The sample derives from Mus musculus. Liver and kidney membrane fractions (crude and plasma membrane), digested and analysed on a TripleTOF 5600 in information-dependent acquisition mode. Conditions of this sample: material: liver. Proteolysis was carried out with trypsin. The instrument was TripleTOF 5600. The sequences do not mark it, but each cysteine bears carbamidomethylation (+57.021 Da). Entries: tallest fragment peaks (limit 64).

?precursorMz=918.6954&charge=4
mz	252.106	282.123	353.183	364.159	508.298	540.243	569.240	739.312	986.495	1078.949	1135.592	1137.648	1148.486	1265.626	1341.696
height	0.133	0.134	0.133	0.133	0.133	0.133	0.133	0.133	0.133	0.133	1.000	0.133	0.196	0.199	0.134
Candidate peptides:
#1 HNADFCYKLPDSVTFEEGALIEPLSVGIYACR (60%)
Neutral mass: 3670.752 Da
Matched peaks:
252.106  b2
569.240  y4
1135.592  y10